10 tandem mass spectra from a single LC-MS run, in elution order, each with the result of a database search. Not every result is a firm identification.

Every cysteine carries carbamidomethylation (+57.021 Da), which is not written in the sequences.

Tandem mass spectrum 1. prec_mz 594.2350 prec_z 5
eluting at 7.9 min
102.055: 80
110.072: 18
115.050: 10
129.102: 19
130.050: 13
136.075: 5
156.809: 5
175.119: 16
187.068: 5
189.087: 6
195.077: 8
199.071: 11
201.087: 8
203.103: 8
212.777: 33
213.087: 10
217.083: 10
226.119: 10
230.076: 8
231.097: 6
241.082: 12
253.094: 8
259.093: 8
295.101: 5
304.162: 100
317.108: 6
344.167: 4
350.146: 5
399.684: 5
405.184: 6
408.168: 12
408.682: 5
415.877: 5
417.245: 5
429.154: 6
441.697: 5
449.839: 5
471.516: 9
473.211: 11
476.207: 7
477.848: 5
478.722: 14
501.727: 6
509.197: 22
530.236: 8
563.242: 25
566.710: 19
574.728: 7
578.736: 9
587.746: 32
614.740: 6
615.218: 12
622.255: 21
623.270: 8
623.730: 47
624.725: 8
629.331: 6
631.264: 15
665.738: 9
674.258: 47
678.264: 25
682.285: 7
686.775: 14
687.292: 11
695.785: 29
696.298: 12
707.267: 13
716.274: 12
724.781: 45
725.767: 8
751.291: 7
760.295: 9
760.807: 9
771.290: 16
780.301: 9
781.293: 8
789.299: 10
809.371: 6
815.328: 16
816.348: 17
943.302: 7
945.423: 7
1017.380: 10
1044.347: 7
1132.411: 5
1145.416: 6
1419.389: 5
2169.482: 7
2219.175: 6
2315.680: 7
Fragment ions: y1 175.119; y2 304.162; y4 476.207; y5 563.242; y6 678.264; y7 815.328; y7^2+ 408.168; y9 1017.380; y9^2+ 509.197; y10 1132.411; y10^2+ 566.710; y11^2+ 623.730; y12^2+ 674.258; y12^3+ 449.839; y13^2+ 724.781; y14^2+ 789.299; b6^2+ 344.167; b8 945.423; b8^2+ 473.211; b9^2+ 501.727; b10^2+ 530.236; b11^2+ 587.746; b12^2+ 631.264; b13^2+ 695.785; b14^2+ 760.295; y11-NH3^2+ 615.218; y12-NH3^2+ 665.738; y13-NH3^2+ 716.274; y14-H2O^2+ 780.301; b2-H2O 226.119; b7-H2O^2+ 399.684; b11-H2O^2+ 578.736; b12-H2O^2+ 622.255; b13-H2O^2+ 686.775; b14-H2O^2+ 751.291; int GG 115.050; int SE-CO 189.087; int SE-H2O 199.071; int AE 201.087; int TT 203.103; int ET-H2O 213.087; int SE 217.083; int ND 230.076; int ET 231.097; int EE-H2O 241.082; int DH 253.094; int EE 259.093; int NDS 317.108; E immonium 102.055; H immonium 110.072
What it could be:
#1 DKKEDAEEGGDSEETTNDSDHDSGDER - 98%
Molecular formula: C112H171N35O60; Cleavages seen: 18 of 26; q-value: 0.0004

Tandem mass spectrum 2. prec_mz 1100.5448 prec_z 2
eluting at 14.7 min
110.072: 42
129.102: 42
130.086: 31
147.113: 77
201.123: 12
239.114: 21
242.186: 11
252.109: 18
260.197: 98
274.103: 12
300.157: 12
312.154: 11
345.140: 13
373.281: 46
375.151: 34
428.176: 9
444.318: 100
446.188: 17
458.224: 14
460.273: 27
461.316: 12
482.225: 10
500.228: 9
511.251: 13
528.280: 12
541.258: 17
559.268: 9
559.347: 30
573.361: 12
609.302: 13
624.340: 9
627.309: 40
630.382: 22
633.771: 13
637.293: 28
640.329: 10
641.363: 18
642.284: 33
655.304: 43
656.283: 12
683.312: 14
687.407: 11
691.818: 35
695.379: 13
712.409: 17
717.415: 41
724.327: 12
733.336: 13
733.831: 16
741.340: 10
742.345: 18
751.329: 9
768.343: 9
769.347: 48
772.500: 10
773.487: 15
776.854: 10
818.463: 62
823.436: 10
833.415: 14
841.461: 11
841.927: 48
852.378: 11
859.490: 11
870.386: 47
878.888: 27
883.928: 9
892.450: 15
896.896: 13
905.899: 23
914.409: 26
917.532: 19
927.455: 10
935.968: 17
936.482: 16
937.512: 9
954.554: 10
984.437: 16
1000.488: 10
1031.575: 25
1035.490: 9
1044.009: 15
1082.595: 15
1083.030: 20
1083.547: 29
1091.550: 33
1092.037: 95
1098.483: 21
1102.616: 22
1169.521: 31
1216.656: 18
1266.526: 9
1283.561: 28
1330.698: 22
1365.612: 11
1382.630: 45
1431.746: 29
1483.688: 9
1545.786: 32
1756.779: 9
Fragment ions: y1 147.113; y2 260.197; y3 373.281; y4 444.318; y5 559.347; y6 630.382; y7 717.415; y8 818.463; y9 917.532; y10 1031.575; y11 1102.616; y12 1216.656; y13 1330.698; y14 1431.746; y15 1545.786; y16^2+ 841.927; y17^2+ 892.450; y18^2+ 935.968; y19^2+ 1000.488; y20^2+ 1044.009; b2 201.123; b6 655.304; b7 769.347; b9 984.437; b10 1098.483; b11 1169.521; b12 1283.561; b12^2+ 642.284; b13 1382.630; b13^2+ 691.818; b14 1483.688; b14^2+ 742.345; b17 1756.779; b17^2+ 878.888; b18^2+ 914.409; y1-H2O 129.102; y1-NH3 130.086; y2-H2O 242.186; y16-NH3^2+ 833.415; y18-NH3^2+ 927.455; y20-NH3^2+ 1035.490; b3-H2O 312.154; b6-H2O 637.293; b8-H2O 852.378; b12-NH3 1266.526; b12-NH3^2+ 633.771; b13-NH3 1365.612; b13-NH3^2+ 683.312; b14-H2O^2+ 733.336; b14-NH3^2+ 733.831; b15-H2O^2+ 776.854; b18-NH3^2+ 905.899; a6 627.309; precursor-H2O^2+ 1091.550; precursor-NH3^2+ 1092.037; int TH 239.114; int HN 252.109; int SAD 274.103; int DAL 300.157; int SADA 345.140; int TSAD 375.151; H immonium 110.072
What it could be:
#1 ISESTHNTNNANVTSADALIK - 99%
Molecular formula: C90H150N28O36; Cleavages seen: 20 of 20; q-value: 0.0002

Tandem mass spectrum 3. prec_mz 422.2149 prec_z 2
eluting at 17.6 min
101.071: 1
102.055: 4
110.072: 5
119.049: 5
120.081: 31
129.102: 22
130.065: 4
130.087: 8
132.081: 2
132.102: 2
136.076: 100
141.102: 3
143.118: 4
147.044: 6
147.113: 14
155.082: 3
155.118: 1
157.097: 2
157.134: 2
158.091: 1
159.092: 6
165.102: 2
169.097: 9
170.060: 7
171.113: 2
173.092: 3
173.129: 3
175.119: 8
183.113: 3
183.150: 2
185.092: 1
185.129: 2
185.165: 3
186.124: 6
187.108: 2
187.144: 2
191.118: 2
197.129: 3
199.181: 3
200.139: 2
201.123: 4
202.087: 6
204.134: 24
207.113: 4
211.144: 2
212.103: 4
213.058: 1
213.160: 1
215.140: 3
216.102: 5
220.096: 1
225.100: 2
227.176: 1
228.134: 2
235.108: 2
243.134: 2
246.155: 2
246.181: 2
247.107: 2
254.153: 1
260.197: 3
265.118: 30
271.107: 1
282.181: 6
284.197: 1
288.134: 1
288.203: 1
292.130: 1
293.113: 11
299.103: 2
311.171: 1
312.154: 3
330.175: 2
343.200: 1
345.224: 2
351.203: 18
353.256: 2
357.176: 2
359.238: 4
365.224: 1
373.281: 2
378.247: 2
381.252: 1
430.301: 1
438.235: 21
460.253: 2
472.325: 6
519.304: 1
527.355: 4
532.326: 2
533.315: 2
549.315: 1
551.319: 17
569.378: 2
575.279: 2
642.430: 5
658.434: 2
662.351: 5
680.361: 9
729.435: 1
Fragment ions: y1 147.113; y2 204.134; y3 351.203; y4 438.235; y5 551.319; y6 680.361; b2 293.113; y1-H2O 129.102; y1-NH3 130.087; y2-H2O 186.124; y2-NH3 187.108; y6-H2O 662.351; a2 265.118; int IS-CO 173.129; int IS-H2O 183.113; int IS 201.123; int SF-CO 207.113; int EI-CO 215.140; int SF 235.108; int EI 243.134; int SFG 292.130; E immonium 102.055; F immonium 120.081; Y immonium 136.076
What it could be:
#1 YEISFGK - 99%
Molecular formula: C40H58N8O12; Cleavages seen: 6 of 6; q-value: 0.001

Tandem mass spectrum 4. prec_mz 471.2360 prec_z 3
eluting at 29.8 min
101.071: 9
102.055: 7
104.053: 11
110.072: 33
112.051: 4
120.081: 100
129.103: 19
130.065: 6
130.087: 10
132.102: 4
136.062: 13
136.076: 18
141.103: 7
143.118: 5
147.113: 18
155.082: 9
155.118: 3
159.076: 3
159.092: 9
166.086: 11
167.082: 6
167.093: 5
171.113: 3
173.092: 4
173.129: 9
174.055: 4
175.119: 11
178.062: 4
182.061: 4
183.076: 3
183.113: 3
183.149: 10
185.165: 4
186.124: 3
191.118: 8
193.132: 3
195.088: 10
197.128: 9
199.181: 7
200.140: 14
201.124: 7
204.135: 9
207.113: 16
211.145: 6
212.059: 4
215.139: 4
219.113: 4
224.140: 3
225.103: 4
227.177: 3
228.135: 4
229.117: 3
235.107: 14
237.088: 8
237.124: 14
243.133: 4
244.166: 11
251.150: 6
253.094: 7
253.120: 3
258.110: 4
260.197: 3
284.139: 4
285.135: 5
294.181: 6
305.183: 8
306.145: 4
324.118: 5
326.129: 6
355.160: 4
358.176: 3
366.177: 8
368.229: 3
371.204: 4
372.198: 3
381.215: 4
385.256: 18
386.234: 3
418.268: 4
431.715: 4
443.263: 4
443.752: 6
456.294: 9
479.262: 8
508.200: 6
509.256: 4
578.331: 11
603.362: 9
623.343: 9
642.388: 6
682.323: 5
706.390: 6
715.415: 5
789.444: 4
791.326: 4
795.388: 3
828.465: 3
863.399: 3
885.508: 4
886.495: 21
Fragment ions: y1 175.119; y3 385.256; y3^2+ 193.132; y4 456.294; y5 603.362; y6 789.444; y7 886.495; y7^2+ 443.752; y3-NH3 368.229; b2-H2O 183.076; b5-H2O 508.200; b7-H2O 791.326; a1 102.055; a2 173.092; int MGH 326.129; M immonium 104.053; H immonium 110.072; F immonium 120.081; W immonium 159.092
What it could be:
#1 EAMGHPWFAPIR - 99%
Molecular formula: C66H94N18O15S; Cleavages seen: 6 of 11; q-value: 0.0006

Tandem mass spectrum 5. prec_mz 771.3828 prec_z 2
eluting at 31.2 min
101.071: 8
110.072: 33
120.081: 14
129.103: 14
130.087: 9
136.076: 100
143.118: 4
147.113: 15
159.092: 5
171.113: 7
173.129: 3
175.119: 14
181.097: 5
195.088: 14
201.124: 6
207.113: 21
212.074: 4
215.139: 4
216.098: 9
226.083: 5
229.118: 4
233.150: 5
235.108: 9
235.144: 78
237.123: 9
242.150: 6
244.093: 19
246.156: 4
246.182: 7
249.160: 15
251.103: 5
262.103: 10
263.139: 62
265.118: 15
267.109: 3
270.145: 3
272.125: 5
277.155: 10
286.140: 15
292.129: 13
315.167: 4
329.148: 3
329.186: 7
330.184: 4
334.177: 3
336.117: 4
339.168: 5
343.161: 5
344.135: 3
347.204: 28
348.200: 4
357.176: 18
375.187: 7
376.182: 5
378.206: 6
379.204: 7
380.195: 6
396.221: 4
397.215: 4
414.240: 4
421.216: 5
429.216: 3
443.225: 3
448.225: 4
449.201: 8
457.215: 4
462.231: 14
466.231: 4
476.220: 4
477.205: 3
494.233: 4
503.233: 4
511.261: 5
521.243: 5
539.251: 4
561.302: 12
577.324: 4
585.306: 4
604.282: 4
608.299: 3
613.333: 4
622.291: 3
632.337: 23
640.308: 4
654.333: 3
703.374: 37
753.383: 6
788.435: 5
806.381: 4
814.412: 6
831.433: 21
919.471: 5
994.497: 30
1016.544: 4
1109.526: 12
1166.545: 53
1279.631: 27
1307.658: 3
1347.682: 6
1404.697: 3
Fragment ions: y1 147.113; y2 246.182; y6 788.435; y8 1016.544; y10 1307.658; y10^2+ 654.333; b2 235.108; y1-H2O 129.103; y1-NH3 130.087; a2 207.113; int QEV-H2O 339.168; int QEV 357.176; int HEL 380.195; int QEVH 494.233; Q immonium 101.071; H immonium 110.072; F immonium 120.081; Y immonium 136.076
What it could be:
#1 SFYQEVHELYVK - 55%
#2 HGPMSLINDAMVTR - 5%
#3 something else - 40%
More than one sequence is compatible with the scan.

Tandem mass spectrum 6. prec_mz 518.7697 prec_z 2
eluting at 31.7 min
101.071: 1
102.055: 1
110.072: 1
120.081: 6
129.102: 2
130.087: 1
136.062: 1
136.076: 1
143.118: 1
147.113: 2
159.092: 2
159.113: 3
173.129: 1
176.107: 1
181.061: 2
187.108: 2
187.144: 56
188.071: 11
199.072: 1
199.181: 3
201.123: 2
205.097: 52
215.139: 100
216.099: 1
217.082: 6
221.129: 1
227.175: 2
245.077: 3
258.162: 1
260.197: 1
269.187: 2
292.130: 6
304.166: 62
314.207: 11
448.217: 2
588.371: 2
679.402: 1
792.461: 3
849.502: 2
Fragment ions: y1 147.113; y2 260.197; y5 588.371; y7 792.461; b2 245.077; y1-H2O 129.102; y1-NH3 130.087; a2 217.082; Q immonium 101.071; E immonium 102.055; F immonium 120.081
What it could be:
#1 DEGFSQILK - 90%
Molecular formula: C46H73N11O16; Cleavages seen: 4 of 8; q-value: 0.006

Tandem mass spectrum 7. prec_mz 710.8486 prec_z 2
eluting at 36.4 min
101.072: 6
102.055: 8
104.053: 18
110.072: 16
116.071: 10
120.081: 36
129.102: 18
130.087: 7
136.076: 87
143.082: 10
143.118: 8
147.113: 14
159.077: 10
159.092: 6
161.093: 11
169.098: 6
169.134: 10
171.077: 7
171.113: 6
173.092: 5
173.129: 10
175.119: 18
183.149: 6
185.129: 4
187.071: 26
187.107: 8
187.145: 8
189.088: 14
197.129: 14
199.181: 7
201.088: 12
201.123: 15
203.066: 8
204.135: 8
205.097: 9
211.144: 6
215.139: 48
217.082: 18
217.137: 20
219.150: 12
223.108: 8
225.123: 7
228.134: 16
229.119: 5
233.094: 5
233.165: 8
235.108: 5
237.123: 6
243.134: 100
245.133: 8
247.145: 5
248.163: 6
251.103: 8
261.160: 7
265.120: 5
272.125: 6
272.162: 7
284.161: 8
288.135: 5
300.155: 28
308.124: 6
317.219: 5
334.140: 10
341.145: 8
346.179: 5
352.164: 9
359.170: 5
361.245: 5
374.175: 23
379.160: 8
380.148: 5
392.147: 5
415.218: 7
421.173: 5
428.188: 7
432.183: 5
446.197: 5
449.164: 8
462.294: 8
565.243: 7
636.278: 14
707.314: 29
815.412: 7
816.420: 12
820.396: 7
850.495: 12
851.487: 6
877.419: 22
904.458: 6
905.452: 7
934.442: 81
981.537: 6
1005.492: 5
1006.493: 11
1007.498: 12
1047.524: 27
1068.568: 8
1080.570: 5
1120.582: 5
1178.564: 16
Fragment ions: y1 175.119; y4 565.243; y5 636.278; y6 707.314; y7 820.396; y8 877.419; y9 934.442; y10 1047.524; y11 1178.564; b2 243.134; b3 374.175; b2-H2O 225.123; a2 215.139; a3 346.179; int LGG 228.134; E immonium 102.055; M immonium 104.053
What it could be:
#1 LEMLGGLAACTER - 99%
Molecular formula: C58H101N17O20S2; Cleavages seen: 9 of 12; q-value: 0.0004

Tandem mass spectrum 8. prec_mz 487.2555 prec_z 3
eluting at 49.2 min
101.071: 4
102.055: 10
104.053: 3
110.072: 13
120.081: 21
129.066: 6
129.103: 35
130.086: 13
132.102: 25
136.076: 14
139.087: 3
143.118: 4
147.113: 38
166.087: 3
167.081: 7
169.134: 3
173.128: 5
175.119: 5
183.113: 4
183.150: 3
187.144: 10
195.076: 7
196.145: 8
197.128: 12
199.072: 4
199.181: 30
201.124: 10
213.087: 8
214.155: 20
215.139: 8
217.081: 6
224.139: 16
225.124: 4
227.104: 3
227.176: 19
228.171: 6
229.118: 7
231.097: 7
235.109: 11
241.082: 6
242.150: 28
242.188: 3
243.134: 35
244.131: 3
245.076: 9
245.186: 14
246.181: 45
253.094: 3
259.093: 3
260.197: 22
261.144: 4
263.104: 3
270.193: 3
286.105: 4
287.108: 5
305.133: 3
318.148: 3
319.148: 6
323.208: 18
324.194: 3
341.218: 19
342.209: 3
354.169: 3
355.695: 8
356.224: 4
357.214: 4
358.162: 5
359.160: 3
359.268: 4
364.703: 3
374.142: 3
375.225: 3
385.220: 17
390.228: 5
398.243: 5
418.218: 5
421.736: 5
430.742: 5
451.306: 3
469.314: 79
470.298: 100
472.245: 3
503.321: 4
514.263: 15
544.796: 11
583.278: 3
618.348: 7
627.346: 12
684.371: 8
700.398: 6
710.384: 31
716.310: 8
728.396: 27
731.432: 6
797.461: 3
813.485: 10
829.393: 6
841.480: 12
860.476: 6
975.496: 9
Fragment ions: y1 147.113; y2 260.197; y3 375.225; y4 503.321; y5 618.348; y6 731.432; y7 860.476; y7^2+ 430.742; y8 975.496; y9^2+ 544.796; b2 259.093; y1-H2O 129.103; y1-NH3 130.086; y2-H2O 242.188; y3-H2O 357.214; y7-H2O^2+ 421.736; b2-H2O 241.082; b3-H2O 354.169; a1 102.055; a2 231.097
What it could be:
#1 EELLDELDKDLK - 90%
Molecular formula: C63H106N14O25; Cleavages seen: 10 of 11; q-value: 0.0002

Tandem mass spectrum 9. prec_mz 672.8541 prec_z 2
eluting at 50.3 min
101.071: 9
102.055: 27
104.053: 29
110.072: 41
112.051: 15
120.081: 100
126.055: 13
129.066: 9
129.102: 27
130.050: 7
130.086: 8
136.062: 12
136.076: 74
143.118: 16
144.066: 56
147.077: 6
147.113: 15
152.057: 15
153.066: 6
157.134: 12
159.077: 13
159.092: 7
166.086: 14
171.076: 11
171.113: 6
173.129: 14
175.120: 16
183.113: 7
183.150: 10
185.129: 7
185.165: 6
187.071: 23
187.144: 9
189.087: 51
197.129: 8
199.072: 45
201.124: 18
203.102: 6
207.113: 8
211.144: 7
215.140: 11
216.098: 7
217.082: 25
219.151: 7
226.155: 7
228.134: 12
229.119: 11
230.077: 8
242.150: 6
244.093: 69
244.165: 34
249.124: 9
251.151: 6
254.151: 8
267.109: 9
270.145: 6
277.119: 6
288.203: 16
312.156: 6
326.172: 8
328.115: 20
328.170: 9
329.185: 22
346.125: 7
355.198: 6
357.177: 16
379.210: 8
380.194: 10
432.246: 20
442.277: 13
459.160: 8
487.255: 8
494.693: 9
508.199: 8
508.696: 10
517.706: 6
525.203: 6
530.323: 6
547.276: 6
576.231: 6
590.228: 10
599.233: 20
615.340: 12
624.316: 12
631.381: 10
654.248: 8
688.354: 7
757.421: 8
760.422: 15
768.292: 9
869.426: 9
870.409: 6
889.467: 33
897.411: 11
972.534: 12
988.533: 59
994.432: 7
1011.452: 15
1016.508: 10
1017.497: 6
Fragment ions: y1 175.120; y2 288.203; y5 631.381; y6 760.422; y7 889.467; y8 988.533; y11^2+ 615.340; b2 187.071; b3 244.093; b4 357.177; a2 159.077; a3 216.098; a4 329.185; E immonium 102.055
What it could be:
#1 DAGIVEETIELR - 99%
Molecular formula: C57H97N15O22; Cleavages seen: 9 of 11; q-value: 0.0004

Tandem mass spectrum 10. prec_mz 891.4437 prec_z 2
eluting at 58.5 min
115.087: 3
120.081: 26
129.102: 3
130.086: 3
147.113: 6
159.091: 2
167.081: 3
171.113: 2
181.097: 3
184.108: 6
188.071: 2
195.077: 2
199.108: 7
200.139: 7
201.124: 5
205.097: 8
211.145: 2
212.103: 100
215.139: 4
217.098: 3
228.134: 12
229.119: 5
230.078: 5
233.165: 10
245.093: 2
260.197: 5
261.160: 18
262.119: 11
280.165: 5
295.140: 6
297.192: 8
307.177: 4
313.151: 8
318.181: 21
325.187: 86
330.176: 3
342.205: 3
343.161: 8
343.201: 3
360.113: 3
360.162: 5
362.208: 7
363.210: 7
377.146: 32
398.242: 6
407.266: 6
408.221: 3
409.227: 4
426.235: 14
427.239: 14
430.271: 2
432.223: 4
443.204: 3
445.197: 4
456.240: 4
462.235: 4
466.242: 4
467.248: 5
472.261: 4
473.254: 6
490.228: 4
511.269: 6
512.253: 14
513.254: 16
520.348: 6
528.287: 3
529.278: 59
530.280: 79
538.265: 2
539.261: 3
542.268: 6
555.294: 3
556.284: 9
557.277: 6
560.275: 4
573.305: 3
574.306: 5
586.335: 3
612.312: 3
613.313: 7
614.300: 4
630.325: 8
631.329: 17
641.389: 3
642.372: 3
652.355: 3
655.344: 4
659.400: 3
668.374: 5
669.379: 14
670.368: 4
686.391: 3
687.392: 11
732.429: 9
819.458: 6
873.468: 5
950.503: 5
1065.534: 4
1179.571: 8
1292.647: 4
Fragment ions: y1 147.113; y2 260.197; y3 407.266; y4 520.348; y6 732.429; y7 819.458; y8 950.503; y9 1065.534; y10 1179.571; y11 1292.647; b2 262.119; b3 377.146; b4 490.228; y1-H2O 129.102; y1-NH3 130.086; b2-NH3 245.093; a4 462.235; F immonium 120.081
What it could be:
#1 FNDLLNDMSPDLFIK - 99%
Molecular formula: C81H124N18O25S; Cleavages seen: 12 of 14; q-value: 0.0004

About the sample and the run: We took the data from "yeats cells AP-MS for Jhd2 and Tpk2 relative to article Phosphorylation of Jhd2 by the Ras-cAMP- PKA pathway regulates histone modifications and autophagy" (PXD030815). The sample was taken from Saccharomyces cerevisiae. The study asks how glucose availability, via the Ras-cAMP-PKA pathway, regulates histone H3K4 trimethylation through phosphorylation of the demethylase Jhd2 by the PKA subunit Tpk2. Affinity purification-mass spectrometry of tagged Jhd2 and Tpk2 from yeast was used to find interacting proteins and to map Jhd2 phosphorylation sites (S321, S340). Recorded for this sample: material: affinity-purified protein complexes from cell lysate; medium: YPD rich medium; time: grown to OD600 1.0; extract: anti-FLAG or IgG bead affinity purification, on-bead trypsin digest. Enzyme used for proteolysis: trypsin. Acquisition: HCD on Q Exactive HF.